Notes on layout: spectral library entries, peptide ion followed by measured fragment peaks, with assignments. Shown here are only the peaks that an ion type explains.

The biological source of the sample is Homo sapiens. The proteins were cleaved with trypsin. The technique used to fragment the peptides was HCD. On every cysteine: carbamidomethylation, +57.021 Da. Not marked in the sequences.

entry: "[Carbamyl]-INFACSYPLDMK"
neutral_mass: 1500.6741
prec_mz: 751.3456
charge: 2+
masses: [120.081, 129.102, 130.086, 133.043, 136.075, 147.113, 157.097, 183.150, 211.144, 232.077, 234.124, 251.105, 254.115, 262.120, 271.141, 278.153, 326.171, 333.159, 390.215, 393.182, 401.179, 418.209, 457.214, 489.243, 585.300, 603.318, 766.369, 853.409, 1013.441, 1084.482]
heights: [50, 100, 11, 10, 28, 18, 50, 12, 6, 6, 17, 4, 9, 15, 72, 23, 50, 10, 6, 19, 5, 30, 12, 15, 12, 97, 14, 20, 24, 19]
label: ["Imm-F", "a1", "y1-NH3", "Imm-C(cam)", "Imm-Y", "y1", "b1", "int. PL-CO", "int. PL", "int. AC", "int. NF-CO", "int. SY", "b2-NH3", "int. NF", "b2", "y2", "int. PLD", "int. NFA", "a3", "y3", "b3-NH3", "b3", "int. PLDM", "b4", "y5-H2O", "y5", "y6", "y7", "y8", "y9"]
Chance of being right: 0.90

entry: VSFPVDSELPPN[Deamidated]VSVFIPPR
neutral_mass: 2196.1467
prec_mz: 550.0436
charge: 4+
masses: [120.081, 158.091, 159.113, 169.134, 175.119, 185.116, 187.108, 197.129, 213.087, 255.146, 272.172, 310.141, 312.156, 351.212, 352.199, 369.225, 399.188, 409.210, 431.229, 482.311, 496.241, 563.815, 595.305, 612.341, 629.377, 641.318, 728.449, 815.478, 914.551, 1029.578, 1126.631]
heights: [89, 5, 8, 7, 26, 17, 12, 11, 20, 6, 15, 24, 48, 9, 16, 100, 9, 13, 9, 24, 15, 6, 9, 34, 50, 8, 9, 16, 11, 13, 14]
label: ["Imm-F", "y1-NH3", "a2", "int. PV-CO", "y1", "y3^2", "b2", "int. PV", "int. PN[Deamidated]", "y2-NH3", "y2", "int. PPN[Deamidated]", "int. PVD", "y3-H2O", "y3-NH3", "y3", "int. PVDS", "int. PPN[Deamidated]V", "b4", "y4", "int. PPN[Deamidated]VS", "y10^2", "int. PPN[Deamidated]VSV", "y11^2", "y5", "int. PVDSEL", "y6", "y7", "y8", "y9", "y10"]
Chance of being right: 0.99

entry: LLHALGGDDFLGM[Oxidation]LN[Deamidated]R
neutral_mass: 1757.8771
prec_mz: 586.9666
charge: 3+
masses: [110.071, 120.081, 175.119, 273.120, 322.185, 364.235, 403.229, 435.272, 446.732, 543.289, 548.357, 550.263, 607.286, 656.371, 703.340, 720.367, 892.452, 1039.525]
heights: [18, 100, 33, 5, 6, 13, 11, 21, 9, 78, 15, 7, 78, 29, 13, 22, 34, 16]
label: ["Imm-H", "Imm-F", "y1", "y2-NH3", "int. LHA", "b3", "y3", "b4", "b9^2", "y5-CH4SO", "b5", "y4", "y5", "y6-CH4SO", "y6-NH3", "y6", "b9", "b10"]
Chance of being right: 0.98